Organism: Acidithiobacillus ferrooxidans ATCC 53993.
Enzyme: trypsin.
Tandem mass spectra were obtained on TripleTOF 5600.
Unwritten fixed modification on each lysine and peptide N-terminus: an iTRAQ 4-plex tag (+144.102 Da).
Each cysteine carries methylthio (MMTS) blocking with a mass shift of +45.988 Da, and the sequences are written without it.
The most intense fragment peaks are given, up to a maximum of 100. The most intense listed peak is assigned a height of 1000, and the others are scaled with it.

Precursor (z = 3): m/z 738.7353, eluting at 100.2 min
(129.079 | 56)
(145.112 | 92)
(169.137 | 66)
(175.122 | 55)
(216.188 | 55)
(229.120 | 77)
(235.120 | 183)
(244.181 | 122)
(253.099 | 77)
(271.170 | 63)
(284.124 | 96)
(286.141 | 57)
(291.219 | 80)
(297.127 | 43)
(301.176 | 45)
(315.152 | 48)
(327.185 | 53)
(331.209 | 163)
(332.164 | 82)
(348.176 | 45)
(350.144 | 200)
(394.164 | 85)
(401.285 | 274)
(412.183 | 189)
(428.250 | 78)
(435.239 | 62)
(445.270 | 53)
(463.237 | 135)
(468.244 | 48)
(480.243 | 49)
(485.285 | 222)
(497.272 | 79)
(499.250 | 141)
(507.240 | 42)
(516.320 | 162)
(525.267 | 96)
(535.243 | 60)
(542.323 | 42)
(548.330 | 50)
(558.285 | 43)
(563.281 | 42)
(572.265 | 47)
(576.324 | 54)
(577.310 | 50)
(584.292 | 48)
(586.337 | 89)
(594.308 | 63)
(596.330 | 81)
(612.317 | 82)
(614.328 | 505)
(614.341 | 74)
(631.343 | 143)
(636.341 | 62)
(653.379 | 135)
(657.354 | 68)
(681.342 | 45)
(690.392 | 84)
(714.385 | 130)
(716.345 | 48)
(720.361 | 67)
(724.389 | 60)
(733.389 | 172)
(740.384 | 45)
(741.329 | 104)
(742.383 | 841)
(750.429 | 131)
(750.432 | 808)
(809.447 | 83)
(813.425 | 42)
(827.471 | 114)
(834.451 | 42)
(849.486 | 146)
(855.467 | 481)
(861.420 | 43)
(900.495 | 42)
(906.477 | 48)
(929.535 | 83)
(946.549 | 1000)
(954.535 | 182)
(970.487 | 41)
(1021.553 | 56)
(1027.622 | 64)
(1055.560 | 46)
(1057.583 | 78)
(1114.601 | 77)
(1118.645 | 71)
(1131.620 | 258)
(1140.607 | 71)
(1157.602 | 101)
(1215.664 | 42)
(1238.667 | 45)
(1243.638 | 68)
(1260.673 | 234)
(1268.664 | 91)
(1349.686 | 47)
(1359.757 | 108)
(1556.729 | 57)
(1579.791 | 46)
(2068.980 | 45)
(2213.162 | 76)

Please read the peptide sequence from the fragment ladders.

The precursor at m/z 738.7353, charge 3+, has a neutral mass of 2213.184 Da.

The y ladder begins at 19.018 (water plus a proton) and is read from the C-terminus:
y1 175.122: +156.104 = R
y3 401.285: +226.163 = maybe L/I + L/I
y4 516.320: +115.035 = D
y5 653.379: +137.059 = H
y6 750.429: +97.050 = P
y7 849.486: +99.057 = V
y8 946.549: +97.063 = P
y10 1131.620: +185.071 = a mass that would fit A + N, or G + Q
y11 1260.673: +129.053 = E
y12 1359.757: +99.084 = V
Subtract the last y ion from the whole peptide (MH+): 854.43 = an unassigned stretch

b ladder from the N-terminus, baseline proton = 1.007:
b1 244.181: +243.174 = V with the terminal +144.10
b2 331.209: +87.028 = S
b4 485.285: +154.076 = a mass that would fit G + P
b5 614.328: +129.043 = E
b6 742.383: +128.055 = Q
b7 855.467: +113.084 = L/I
b8 954.535: +99.068 = V
b(n) 1140.607: +186.072 = a mass that would fit W, or A + D, or E + G
b(n) 1268.664: +128.057 = Q

From b 1140.607, y 1131.620 and the neutral mass: 57.03 = G

Partial sequence: VS{154.076}EQLVEGQPVPHD{226.163}R. Mass does not tell L from I, so L stands for either.

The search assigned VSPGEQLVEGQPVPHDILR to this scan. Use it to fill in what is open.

154.076: PG, 154.074 by calculation
226.163: IL, 226.168 by calculation
Whole peptide: calculated 2213.193 Da, measured 2213.184.

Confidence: 0.99
Fragment assignments: y1 at 175.122, y3 at 401.285, y4 at 516.320, y5 at 653.379, y5(2+) at 327.185, y6 at 750.429, y7 at 849.486, y8 at 946.549, y10 at 1131.620, y11 at 1260.673, y12 at 1359.757, b1 at 244.181, b2 at 331.209, b4 at 485.285, b5 at 614.328, b6 at 742.383, b7 at 855.467, b8 at 954.535, b10 at 1140.607, b11 at 1268.664, y5-NH3 at 636.341, y6-NH3 at 733.389, y8-NH3 at 929.535, y9-NH3 at 1057.583, y10-NH3 at 1114.601, y11-NH3 at 1243.638, a5 at 586.337, a7 at 827.471, int VE at 229.120, int PH at 235.120, int PGE at 284.124, int VEG at 286.141, int PHD at 350.144, int PGEQ at 412.183, int PGEQL at 525.267